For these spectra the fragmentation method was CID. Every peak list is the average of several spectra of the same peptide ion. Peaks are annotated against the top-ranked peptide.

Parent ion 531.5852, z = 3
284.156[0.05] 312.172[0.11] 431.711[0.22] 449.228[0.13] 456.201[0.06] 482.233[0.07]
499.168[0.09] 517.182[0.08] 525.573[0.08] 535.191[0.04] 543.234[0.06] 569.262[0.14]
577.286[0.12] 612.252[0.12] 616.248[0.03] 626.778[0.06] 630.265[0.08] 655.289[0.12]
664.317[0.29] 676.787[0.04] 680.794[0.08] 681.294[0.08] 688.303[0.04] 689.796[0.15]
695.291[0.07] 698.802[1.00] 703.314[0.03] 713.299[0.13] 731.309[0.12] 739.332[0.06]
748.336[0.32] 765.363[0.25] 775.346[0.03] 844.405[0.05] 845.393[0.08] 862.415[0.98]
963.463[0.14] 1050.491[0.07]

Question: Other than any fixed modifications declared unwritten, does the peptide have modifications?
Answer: No.

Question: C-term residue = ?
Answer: Arginine (R).

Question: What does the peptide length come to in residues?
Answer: The peptide has 15 residues.

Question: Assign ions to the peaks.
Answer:
312.172 y2+
449.228 y3+
577.286 y4+
664.317 y5+
765.363 y6+
862.415 y7+
431.711 y7++
963.463 y8+
482.233 y8++
1050.491 y9+
569.262 y10++
626.778 y11++
655.289 y12++
698.802 y13++
748.336 y14++
284.156 b3+
456.201 b5+
543.234 b6+
630.265 b7+
731.309 b8+
844.405 y7-H2O+
845.393 y7-NH3+
689.796 y13-H2O++
739.332 y14-H2O++
612.252 b7-H2O+
713.299 b8-H2O+
703.314 a8+
525.573 parent-H2O+++
688.303 internal-PTSQHH

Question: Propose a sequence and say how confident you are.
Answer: PVSGDSSTPTSQHHR
Certainty: very high

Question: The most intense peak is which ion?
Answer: The signal at m/z 698.802 is annotated y13++: the last 13 residues (SGDSSTPTSQHHR), charge 2+.

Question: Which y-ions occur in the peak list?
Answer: y2, y3, y4, y5, y6, y7, y8, y9, y10, y11, y12, y13 and y14.

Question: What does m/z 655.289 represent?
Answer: m/z 655.289 corresponds to y12++, i.e. the last 12 residues (GDSSTPTSQHHR), charge 2+.